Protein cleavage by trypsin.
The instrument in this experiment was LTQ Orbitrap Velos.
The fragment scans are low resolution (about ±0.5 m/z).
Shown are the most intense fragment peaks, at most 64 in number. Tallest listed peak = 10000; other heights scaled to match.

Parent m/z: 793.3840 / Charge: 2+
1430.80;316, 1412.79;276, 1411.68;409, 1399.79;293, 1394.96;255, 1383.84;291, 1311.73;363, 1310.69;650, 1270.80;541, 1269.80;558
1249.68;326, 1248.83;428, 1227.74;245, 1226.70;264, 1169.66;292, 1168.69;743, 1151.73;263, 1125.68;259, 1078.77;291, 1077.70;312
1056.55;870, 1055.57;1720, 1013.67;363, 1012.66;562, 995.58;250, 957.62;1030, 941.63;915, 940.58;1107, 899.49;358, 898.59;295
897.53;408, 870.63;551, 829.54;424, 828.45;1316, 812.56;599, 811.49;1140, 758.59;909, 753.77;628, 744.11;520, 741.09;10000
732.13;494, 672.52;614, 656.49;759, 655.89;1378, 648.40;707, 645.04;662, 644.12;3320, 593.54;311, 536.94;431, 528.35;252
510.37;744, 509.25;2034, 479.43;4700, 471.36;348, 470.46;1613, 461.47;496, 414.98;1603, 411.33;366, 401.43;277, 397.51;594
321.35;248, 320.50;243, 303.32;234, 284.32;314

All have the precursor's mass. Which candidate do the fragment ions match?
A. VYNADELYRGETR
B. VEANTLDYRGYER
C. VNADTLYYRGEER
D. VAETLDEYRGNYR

D, peptide VAETLDEYRGNYR. Matched b and y ions by option: 4 for A, 4 for B, 4 for C and 14 for D.

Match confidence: 0.99
Fragment annotation:
| m/z | ion |
|---|---|
| 321.35 | y2-NH3+ |
| 401.43 | b4+ |
| 414.98 | y6++ |
| 470.46 | y7-H2O++ |
| 479.43 | y7++ |
| 509.25 | y4+ |
| 510.37 | y4+ M+1 |
| 536.94 | y8++ |
| 593.54 | y9++ |
| 644.12 | y10++ |
| 648.40 | y5-NH3+ |
| 744.11 | y12++ |
| 758.59 | b7+ |
| 811.49 | y6-NH3+ |
| 812.56 | y6-NH3+ M+1 |
| 828.45 | y6+ |
| 829.54 | y6+ M+1 |
| 940.58 | y7-NH3+ |
| 957.62 | y7+ |
| 1055.57 | y8-NH3+ |
| 1056.55 | y8-NH3+ M+1 |
| 1077.70 | b9+ |
| 1168.69 | y9-NH3+ |
| 1169.66 | y9-NH3+ M+1 |
| 1248.83 | b11+ |
| 1249.68 | b11+ M+1 |
| 1269.80 | y10-NH3+ |
| 1270.80 | y10-NH3+ M+1 |
| 1411.68 | b12+ |
| 1412.79 | b12+ M+1 |